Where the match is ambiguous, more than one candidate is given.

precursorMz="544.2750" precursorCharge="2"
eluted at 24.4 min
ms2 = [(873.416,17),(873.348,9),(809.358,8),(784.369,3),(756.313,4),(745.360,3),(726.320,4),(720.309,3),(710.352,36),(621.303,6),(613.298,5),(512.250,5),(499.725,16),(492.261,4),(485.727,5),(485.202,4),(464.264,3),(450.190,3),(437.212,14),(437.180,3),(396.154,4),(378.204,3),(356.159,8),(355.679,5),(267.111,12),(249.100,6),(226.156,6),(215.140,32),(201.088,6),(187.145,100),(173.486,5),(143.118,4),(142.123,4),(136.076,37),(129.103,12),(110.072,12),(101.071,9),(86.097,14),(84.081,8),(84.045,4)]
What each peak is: imm(E-H2O) (84.045) | imm(K-NH3) (84.081) | imm(L/I) (86.097) | imm(H) (110.072) | imm(Y) (136.076) | a2 (187.145) | y2-H2O (201.088) | b2 (215.140) | internal PK (226.156) | internal EH-H2O (249.100) | internal EH (267.111) | y6(2+) (355.679) | y3 (356.159) | b3 (378.204) | internal EHE (396.154) | y7(2+) (437.212) | y4 (485.202) | internal PKEH (492.261) | y5 (613.298) | internal PKEHE (621.303) | y6 (710.352) | y7 (873.416)
Plausible peptides: {"TLYPKEHEA": "99%"}
Calculated monoisotopic mass: 1086.5346 Da
Share of listed intensity explained: 77%
Cleavages seen: 5 of 8
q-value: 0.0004
From protein: Complement C1r subcomponent (C1R, P00736)
Position in protein: 503-511
Taxon: Homo sapiens
Neutral mass: 1086.535 Da
Residues the ladder does not order: T1-L2, H7-A9

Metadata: The material is from Homo sapiens. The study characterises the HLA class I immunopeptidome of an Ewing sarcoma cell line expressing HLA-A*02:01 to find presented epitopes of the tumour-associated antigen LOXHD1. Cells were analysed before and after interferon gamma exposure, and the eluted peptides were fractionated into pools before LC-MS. The sample: run type: fraction series; strain: SK-N-MC expressing HLA-A*02:01; material: cells; health: Ewing sarcoma; treatment: interferon gamma; dose: 100 IU/mL; time: 24 h; extract: HLA class I peptides (bb7.2 immunoprecipitation); fraction: 10. Undigested sample; no protease applied. Acquisition details: instrument Orbitrap Fusion, fragmentation HCD.